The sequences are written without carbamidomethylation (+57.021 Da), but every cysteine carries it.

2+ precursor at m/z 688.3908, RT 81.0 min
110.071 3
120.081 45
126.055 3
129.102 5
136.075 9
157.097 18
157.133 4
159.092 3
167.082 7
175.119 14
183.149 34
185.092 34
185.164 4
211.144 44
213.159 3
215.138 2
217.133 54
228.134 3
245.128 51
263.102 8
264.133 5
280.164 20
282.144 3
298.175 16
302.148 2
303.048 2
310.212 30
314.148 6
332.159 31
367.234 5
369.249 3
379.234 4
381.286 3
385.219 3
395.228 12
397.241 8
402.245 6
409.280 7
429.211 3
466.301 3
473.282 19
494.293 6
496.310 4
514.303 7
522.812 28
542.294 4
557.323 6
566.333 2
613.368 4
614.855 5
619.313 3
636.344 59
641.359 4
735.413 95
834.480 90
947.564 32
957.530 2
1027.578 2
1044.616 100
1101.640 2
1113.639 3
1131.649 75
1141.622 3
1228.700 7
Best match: FPSPLVVYANIR (confidence 99%)
Mods: none
Chemical formula: C66H102N16O16
Mass error: +0.8 ppm
Matched intensity: 94%
Backbone bonds with an ion: 10 of 11
Measured neutral mass: 1374.767 Da
Order not fixed by the main ion series: N10-I11
Peak assignments: [(1044.616, "y9"), (735.413, "y6"), (834.480, "y7"), (1131.649, "y10"), (636.344, "y5"), (217.133, "a2"), (245.128, "b2"), (120.081, "immonium F"), (211.144, "internal-PL"), (183.149, "internal-PL-CO"), (185.092, "internal-PS"), (947.564, "y8"), (332.159, "b3"), (310.212, "internal-PLV"), (522.812, "y9++"), (280.164, "internal-SPL-H2O"), (473.282, "y4"), (157.097, "internal-PS-CO"), (298.175, "internal-SPL"), (175.119, "y1"), (395.228, "internal-PSPL"), (136.075, "immonium Y"), (397.241, "internal-SPLV"), (167.082, "internal-PS-H2O"), (409.280, "internal-PLVV"), (1228.700, "y11"), (514.303, "y9-NH3++"), (494.293, "internal-PSPLV"), (402.245, "y3"), (557.323, "y10-H2O++"), (314.148, "b3-H2O"), (614.855, "y11++"), (264.133, "internal-PSP-H2O"), (613.368, "a6"), (185.164, "internal-LV-CO"), (641.359, "b6"), (542.294, "b5"), (228.134, "internal-NI"), (1113.639, "y10-H2O"), (385.219, "y3-NH3"), (213.159, "internal-LV"), (282.144, "internal-PSP"), (619.313, "y5-NH3"), (429.211, "b4"), (566.333, "y10++")]

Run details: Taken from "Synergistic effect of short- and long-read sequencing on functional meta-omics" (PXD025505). The study compares short-read, long-read and hybrid metagenomic assemblies for gene and protein prediction. For one human fecal sample from a healthy volunteer, metatranscriptomic and metaproteomic data were used to check the metagenome-based protein predictions. The single metaproteomic run is searched against the predicted protein databases. Recorded for this sample: organism: human gut metagenome; material: feces; clinical group: healthy; extract: protein fraction from sequential DNA/RNA/protein extraction, in-gel tryptic digest. Proteins were digested with trypsin. The mass spectrometer was Q Exactive HF.